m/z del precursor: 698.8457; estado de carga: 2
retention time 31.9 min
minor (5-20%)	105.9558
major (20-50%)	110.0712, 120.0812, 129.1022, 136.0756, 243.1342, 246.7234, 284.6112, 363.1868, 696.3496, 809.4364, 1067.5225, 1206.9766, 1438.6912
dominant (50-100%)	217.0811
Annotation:
| m/z | ion |
|---|---|
| 363.1868 | y(3) |
| 696.3496 | y(6) |
| 809.4364 | y(7) |
| 1067.5225 | y(9) |
| 217.0811 | b(2) |
| 129.1022 | y(1)-18 |
| 243.1342 | EL internal |
| 120.0812 | Imm-F |
Shortlist:
- SELEELSFVTDK (0.90)
Modified residues: none
Chemical formula: C61H97N13O24
Precursor error: -0.1 ppm
Intensity explained: 64%
Backbone bonds with an ion: 5 of 11
Protein match: RCC1-like domain-containing protein (H312_03468, A0A059EVV8)
Location: 288-299
Species: Anncaliia algerae
Precursor neutral mass: 1395.677 Da

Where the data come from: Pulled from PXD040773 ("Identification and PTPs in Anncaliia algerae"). Species sampled: Anncaliia algerae. The study sought new polar tube proteins of the microsporidian Anncaliia algerae. Polar tubes were purified from germinated spores, and their proteins were extracted in three ways (total extract, SDS extract, and sequential SDS then DTT extract) and identified by LC-MS/MS. Recorded for this sample: material: purified polar tubes from germinated spores; extract: sequential extract: 2.5% SDS, then 2.5% SDS with 100 mM DTT. The sample was digested using trypsin. MS/MS on Q Exactive HF, fragmentation by HCD.